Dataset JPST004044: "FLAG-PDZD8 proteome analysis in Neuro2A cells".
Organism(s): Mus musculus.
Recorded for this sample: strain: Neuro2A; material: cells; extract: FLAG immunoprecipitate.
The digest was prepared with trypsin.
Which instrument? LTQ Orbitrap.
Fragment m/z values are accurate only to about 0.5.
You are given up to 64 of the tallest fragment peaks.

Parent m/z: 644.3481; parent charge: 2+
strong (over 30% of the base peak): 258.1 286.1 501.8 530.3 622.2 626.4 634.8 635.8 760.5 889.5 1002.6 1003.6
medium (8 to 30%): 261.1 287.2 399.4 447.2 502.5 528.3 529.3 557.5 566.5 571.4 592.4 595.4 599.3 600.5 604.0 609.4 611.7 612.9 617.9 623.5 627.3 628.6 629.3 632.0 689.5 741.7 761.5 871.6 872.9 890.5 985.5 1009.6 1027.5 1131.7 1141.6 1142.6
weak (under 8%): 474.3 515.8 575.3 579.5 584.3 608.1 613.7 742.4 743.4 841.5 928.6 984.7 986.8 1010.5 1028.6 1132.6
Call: [Carbamidomethyl]-VEIEANKSVNK [75%]
Annotation: 261.1 -> y(2), 447.2 -> y(4), 575.3 -> y(5), 689.5 -> y(6), 760.5 -> y(7), 889.5 -> y(8), 1002.6 -> y(9), 501.8 -> y(9)++, 1131.7 -> y(10), 566.5 -> y(10)++, 286.1 -> b(2), 399.4 -> b(3), 528.3 -> b(4), 599.3 -> b(5), 841.5 -> b(7), 928.6 -> b(8), 1027.5 -> b(9), 1141.6 -> b(10), 742.4 -> y(7)-H2O, 743.4 -> y(7)-NH3, 984.7 -> y(9)-H2O, 985.5 -> y(9)-NH3, 1009.6 -> b(9)-H2O, 258.1 -> a(2), 571.4 -> a(5) or b(10)++, 635.8 -> parent-H2O++, 761.5 -> y(7) 13C, 890.5 -> y(8) 13C, 1003.6 -> y(9) 13C, 1028.6 -> b(9) 13C, 1132.6 -> y(10) 13C